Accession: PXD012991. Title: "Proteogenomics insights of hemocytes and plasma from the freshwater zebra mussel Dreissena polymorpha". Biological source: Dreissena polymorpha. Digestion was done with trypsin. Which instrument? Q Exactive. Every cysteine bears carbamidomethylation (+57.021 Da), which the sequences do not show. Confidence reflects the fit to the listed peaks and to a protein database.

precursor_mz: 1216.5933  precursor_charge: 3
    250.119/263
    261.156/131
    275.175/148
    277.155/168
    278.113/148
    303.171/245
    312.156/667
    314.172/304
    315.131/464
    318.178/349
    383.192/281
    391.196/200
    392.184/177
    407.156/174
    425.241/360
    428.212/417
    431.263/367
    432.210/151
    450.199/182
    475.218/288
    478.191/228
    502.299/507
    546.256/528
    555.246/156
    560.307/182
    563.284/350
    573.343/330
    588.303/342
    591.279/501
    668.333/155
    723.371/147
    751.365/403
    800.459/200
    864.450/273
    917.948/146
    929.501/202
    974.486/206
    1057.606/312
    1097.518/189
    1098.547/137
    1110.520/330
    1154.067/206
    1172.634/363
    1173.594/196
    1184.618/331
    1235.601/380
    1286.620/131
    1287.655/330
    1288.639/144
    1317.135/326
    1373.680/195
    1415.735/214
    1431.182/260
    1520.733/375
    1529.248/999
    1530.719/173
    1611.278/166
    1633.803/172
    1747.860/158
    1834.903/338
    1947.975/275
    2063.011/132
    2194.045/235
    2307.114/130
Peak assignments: int. NY-CO at 250.119, y2 at 261.156, int. LY at 277.155, int. NY at 278.113, int. PVD at 312.156, b3 at 314.172, int. AEN at 315.131, y3 at 318.178, int. DLY at 392.184, int. ENY at 407.156, int. PVDL at 425.241, b4 at 428.212, y4 at 431.263, int. YPVD at 475.218, int. AENY at 478.191, y5 at 502.299, int. DLYY at 555.246, a5 at 563.284, y6 at 573.343, int. PVDLY at 588.303, b5 at 591.279, int. PVDLYY at 751.365, y8 at 800.459, y17 2+ at 917.948, y9 at 929.501, y18 2+ at 974.486, y10 at 1057.606, y20 2+ at 1097.518, y21 2+ at 1154.067, y11 at 1172.634, y22 2+ at 1235.601, y12 at 1287.655, y23 2+ at 1317.135, y24 2+ at 1373.680, y13 at 1415.735, y25 2+ at 1431.182, y27-NH3 2+ at 1520.733, y27 2+ at 1529.248, y15 at 1633.803, y16 at 1747.860, y17 at 1834.903, y18 at 1947.975, y19 at 2063.011, y20 at 2194.045, y21 at 2307.114
Likeliest peptide: LAENYPVDLYYLMDLSNSMKDDKENLAALGNK
Probability correct: 0.99
Calculated mass: 3646.7535 Da | Precursor mass error: +1.3 ppm | Matched intensity: 77%